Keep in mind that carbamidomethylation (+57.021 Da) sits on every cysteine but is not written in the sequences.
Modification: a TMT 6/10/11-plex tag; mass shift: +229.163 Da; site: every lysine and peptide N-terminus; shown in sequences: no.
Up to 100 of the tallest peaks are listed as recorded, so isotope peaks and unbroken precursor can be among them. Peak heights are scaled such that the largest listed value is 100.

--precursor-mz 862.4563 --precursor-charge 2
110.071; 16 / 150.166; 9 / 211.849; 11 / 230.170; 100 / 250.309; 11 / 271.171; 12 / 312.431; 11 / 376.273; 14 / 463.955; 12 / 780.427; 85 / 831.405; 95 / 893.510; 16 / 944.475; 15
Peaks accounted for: 230.170 is tag ion, 831.405 is b6, 780.427 is y4, 893.510 is y5, 944.475 is b7, 376.273 is y1
Candidate peptides:
- GTAEQDLPFCK, 0.75
- something else, 0.25

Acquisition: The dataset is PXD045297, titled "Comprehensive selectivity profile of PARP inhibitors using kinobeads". Source species: Homo sapiens. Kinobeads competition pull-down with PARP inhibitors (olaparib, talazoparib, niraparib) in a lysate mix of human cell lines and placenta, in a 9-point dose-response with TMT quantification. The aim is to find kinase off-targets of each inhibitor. Experimental condition: material: lysate mix of HEK293, K-562, HepG2 cells and placenta; method: kinobeads pull-down, TMT labelled. Protein digestion was performed with trypsin.